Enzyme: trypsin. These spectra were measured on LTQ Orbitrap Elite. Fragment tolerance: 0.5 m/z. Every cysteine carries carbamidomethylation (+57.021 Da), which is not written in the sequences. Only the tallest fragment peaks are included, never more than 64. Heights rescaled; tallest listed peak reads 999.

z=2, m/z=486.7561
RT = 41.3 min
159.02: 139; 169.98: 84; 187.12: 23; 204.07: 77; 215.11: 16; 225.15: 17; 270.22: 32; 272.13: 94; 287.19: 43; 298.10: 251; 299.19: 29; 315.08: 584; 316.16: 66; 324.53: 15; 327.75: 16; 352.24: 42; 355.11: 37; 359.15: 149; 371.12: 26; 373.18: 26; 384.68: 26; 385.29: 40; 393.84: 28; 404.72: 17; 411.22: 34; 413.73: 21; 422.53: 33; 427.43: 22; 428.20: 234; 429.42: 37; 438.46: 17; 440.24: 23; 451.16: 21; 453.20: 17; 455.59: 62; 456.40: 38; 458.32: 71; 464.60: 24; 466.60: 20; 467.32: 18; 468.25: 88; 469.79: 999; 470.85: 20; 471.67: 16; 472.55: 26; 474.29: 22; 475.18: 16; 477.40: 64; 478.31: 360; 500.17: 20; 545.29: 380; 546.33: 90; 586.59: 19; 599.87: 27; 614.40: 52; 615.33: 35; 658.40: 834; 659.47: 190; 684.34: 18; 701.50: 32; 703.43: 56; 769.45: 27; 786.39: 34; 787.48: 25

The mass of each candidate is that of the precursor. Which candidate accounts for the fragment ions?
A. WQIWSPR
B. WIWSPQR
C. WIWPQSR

Candidate A, WQIWSPR.

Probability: 99%
Identified fragments: y5 (658.40), b2 (315.08), y4 (545.29), b2-NH3 (298.10), b3 (428.20), y5 M+1 (659.47), y3 (359.15), y2 (272.13), y4 M+1 (546.33), b4 (614.40), a2 (287.19), y6 (786.39), b3-NH3 (411.22), y6-NH3 (769.45)